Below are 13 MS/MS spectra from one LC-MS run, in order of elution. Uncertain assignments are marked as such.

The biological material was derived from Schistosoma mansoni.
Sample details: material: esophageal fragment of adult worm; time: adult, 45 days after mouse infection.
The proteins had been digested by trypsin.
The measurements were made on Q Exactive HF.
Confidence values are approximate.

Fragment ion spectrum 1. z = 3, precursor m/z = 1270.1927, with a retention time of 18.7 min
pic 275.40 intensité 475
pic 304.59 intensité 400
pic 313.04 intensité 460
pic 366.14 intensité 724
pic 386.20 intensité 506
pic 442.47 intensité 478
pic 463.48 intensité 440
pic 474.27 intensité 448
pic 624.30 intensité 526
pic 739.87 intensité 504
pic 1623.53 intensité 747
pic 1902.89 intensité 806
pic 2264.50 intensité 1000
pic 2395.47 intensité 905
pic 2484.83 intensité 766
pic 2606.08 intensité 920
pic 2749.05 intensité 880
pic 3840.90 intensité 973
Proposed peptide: not identified

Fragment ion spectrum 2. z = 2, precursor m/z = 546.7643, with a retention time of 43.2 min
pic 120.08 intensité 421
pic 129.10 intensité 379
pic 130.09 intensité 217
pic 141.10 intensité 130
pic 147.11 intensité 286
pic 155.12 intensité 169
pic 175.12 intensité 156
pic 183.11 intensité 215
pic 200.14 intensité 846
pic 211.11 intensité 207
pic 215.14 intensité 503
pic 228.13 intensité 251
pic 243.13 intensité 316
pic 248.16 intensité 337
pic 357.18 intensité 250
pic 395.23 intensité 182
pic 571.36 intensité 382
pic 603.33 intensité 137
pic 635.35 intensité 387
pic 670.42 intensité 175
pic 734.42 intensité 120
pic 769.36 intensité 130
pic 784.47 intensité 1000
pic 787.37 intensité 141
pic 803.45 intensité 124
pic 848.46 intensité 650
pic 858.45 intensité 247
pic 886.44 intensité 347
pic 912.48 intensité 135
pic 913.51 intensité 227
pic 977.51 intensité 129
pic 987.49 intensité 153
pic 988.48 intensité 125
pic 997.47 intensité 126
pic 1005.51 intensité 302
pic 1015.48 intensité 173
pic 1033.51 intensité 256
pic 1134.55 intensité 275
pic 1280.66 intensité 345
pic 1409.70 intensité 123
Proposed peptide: EC(cam)TVEDLVK
Conf.: 70%
Runners-up: something else, 30%
Annotation: 147.11: y1, 603.33: y5, 803.45: y7, 129.10: y1-H2O, 130.09: y1-NH3
Likely also present: LENVTM(ox)VLR [z=2] - 175.12: y1, 243.13: b2, 357.18: b3, 635.35: y5, 734.42: y6, 848.46: y7, 977.51: y8

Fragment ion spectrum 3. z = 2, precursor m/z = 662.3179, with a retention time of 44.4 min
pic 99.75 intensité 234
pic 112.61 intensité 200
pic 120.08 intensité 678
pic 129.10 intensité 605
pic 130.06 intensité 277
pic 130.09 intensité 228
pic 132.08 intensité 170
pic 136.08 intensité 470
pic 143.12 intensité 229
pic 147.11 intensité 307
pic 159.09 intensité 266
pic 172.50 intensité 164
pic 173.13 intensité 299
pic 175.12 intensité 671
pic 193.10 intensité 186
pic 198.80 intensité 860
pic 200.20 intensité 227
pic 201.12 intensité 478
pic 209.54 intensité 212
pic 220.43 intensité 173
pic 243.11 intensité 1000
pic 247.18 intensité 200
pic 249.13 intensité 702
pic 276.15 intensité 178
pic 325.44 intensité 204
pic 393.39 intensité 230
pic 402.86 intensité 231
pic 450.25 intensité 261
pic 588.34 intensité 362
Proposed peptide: unidentified

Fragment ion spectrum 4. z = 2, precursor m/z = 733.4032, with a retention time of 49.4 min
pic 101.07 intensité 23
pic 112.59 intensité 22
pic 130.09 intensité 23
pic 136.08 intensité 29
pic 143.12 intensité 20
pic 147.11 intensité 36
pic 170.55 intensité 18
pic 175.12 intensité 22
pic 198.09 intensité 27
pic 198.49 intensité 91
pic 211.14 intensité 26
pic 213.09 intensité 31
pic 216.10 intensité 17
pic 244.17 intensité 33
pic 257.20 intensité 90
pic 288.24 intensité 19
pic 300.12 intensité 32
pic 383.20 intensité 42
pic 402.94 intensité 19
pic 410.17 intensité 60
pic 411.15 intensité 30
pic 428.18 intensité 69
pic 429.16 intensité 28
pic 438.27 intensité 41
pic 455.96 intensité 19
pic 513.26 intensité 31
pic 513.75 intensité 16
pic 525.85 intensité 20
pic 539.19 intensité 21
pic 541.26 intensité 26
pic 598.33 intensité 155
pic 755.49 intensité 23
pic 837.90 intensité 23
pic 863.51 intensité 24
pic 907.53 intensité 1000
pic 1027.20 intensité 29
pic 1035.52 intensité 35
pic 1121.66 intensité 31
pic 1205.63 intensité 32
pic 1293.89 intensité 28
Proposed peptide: QSETIPLVPTPQR
Conf.: 90%
Residues whose order the peaks leave open: Q1-S2, T4-I5, P6-V8, P9-Q12
Annotation: 175.12: y1, 598.33: y5, 907.53: y8, 1121.66: y10, 216.10: b2, 383.20: y3-NH3, 198.09: b2-H2O, 428.18: b4-H2O, 429.16: b4-NH3, 541.26: b5-H2O, 101.07: a1, 211.14: internal IP

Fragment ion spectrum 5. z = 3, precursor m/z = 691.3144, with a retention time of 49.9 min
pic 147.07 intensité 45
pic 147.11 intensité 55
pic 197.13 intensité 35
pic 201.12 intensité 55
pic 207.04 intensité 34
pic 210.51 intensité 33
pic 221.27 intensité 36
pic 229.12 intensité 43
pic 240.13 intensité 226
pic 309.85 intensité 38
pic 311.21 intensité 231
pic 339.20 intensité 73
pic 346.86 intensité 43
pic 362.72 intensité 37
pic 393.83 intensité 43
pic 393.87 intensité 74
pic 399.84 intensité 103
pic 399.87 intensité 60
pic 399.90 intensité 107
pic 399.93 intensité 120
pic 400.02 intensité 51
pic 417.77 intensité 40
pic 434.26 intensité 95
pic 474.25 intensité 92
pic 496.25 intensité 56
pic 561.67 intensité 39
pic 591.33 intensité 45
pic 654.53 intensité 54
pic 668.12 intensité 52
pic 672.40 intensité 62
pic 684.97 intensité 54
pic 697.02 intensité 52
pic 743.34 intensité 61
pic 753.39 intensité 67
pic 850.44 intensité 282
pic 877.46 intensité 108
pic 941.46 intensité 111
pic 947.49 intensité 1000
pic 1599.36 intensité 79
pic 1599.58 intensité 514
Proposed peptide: unassigned

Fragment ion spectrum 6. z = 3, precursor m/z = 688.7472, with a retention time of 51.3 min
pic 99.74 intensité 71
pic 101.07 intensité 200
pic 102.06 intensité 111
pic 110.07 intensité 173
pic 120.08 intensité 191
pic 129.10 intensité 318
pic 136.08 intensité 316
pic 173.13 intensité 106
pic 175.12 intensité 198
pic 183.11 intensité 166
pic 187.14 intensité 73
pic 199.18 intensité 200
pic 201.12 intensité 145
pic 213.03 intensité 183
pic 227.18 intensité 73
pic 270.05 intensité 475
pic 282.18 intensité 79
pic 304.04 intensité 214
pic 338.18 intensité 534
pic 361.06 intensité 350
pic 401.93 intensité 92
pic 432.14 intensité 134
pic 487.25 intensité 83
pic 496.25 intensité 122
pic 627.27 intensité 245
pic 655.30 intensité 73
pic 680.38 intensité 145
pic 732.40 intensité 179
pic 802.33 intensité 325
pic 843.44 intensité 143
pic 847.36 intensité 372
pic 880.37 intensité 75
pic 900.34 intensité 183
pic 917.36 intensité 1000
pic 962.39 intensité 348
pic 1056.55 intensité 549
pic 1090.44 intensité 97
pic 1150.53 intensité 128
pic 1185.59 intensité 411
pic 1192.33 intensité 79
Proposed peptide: unassigned
Part of the spectrum fits: LSEVGSPAHEGGVYAISFSR [z=3] - 175.12: y1, 201.12: b2, 496.25: y4, 680.38: y6, 843.44: y7, 1056.55: y10, 1185.59: y11

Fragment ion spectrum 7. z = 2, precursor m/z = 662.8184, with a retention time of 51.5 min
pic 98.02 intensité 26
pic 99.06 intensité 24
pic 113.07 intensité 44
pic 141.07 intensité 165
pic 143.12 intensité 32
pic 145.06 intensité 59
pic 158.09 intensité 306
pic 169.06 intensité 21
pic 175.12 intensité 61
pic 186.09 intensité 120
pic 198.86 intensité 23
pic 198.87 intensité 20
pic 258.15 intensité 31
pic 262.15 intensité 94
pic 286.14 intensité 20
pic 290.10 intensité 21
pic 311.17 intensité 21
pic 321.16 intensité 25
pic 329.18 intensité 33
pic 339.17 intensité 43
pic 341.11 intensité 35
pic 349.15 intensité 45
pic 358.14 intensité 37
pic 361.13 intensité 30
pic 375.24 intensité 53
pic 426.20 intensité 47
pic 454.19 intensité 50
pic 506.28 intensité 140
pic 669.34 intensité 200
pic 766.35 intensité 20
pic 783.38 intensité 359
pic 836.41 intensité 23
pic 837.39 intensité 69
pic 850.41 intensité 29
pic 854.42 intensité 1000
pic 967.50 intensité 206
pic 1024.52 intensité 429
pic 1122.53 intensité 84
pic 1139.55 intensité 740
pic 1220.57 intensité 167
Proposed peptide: no reliable match

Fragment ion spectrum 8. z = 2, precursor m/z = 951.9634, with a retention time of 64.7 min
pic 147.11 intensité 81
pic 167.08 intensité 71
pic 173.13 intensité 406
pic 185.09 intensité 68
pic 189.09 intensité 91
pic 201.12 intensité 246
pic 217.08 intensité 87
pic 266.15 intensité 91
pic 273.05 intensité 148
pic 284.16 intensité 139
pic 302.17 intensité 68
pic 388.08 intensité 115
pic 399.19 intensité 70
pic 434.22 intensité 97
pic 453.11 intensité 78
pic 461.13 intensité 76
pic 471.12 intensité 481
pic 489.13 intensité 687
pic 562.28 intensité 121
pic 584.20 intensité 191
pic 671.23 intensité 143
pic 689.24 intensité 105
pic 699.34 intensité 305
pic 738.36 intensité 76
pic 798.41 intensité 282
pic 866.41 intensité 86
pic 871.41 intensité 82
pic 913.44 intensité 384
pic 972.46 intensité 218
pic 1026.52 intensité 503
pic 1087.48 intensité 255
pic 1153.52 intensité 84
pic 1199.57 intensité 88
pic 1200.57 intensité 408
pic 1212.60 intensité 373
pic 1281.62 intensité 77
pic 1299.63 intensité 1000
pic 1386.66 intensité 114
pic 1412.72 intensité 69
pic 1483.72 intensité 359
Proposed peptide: LEQSSTQRHHHQTGEK
Conf.: 80%
Runners-up: something else, 20%
Annotation: 147.11: y1, 434.22: y4, 562.28: y5, 699.34: y6, 913.44: b8-NH3

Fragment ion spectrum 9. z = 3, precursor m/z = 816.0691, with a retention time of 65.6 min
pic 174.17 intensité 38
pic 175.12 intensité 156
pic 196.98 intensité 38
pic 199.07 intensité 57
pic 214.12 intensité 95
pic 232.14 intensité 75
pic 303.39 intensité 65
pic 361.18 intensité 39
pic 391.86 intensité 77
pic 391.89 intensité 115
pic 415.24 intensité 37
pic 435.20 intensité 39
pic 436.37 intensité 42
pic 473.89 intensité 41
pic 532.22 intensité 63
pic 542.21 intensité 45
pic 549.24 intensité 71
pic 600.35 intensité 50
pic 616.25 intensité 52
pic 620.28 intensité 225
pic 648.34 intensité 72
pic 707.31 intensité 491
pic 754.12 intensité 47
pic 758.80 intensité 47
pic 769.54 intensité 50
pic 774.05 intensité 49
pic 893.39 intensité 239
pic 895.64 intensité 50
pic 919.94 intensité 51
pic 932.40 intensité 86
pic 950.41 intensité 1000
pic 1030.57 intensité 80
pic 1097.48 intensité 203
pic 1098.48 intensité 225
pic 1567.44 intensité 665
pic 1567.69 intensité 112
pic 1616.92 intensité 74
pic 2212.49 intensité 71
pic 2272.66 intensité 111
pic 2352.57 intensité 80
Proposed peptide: M(ox)KLAC(cam)QHAMTVELTDALREGR
Conf.: 55%
Runners-up: MKLAC(cam)QHAM(ox)TVELTDALREGR, 20%; something else, 25%
Annotation, taking the likeliest candidate: 175.12: y1, 232.14: y2, 361.18: y3, 1030.57: y9, 620.28: b5
Likely also present: LTNSPC(cam)C(cam)VVTSEFGWSANMER [z=3] - 435.20: y3, 549.24: y4, 707.31: y6, 893.39: y7, 932.40: b8, 950.41: y8, 1097.48: y9

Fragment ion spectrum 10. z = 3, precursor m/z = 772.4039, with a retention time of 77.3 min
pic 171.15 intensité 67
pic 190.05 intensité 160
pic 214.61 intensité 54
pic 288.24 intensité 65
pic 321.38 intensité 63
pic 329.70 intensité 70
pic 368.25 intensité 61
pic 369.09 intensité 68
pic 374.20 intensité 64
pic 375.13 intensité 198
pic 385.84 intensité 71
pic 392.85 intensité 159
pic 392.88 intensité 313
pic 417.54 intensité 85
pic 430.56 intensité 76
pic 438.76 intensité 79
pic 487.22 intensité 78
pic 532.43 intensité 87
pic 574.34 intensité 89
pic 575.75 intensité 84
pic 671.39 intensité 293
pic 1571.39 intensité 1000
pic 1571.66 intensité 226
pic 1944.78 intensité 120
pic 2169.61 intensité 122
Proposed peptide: (ac)-M(ox)QGVAASVTDTLGNLKPWLQK
Conf.: 60%
Runners-up: something else, 40%
Annotation: 574.34: y4, 671.39: y5, 190.05: b1, 375.13: b3

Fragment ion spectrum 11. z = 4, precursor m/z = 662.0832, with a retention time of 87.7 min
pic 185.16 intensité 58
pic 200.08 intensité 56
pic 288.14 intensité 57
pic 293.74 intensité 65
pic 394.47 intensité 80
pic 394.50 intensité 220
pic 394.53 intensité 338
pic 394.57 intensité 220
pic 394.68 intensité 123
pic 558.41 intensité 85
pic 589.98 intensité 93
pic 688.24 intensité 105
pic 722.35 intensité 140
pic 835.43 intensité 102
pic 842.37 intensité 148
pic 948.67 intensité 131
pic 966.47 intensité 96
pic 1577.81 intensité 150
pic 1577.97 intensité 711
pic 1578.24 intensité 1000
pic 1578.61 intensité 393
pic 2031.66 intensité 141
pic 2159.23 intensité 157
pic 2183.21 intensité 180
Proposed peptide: no reliable match

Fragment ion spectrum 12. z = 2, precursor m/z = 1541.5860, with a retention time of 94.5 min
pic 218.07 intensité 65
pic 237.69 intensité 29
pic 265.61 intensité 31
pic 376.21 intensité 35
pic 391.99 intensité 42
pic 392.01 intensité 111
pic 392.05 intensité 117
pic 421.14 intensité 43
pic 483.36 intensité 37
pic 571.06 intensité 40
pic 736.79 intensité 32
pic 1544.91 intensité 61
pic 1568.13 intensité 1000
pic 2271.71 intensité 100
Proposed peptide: not identified

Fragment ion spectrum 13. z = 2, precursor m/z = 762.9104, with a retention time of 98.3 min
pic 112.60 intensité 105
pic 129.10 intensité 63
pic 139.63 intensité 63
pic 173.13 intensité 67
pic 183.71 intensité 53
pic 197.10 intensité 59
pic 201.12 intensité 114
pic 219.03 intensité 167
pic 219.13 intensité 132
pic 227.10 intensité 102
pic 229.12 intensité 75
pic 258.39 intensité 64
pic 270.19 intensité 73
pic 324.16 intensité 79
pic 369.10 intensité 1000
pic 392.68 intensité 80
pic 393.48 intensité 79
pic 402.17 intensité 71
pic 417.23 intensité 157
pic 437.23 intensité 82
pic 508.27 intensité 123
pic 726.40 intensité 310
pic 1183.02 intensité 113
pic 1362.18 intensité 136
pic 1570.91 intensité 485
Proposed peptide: DLSQLELPPELASL
Conf.: 60%
Runners-up: something else, 40%
Annotation: 219.13: y2, 726.40: y7, 229.12: b2, 201.12: a2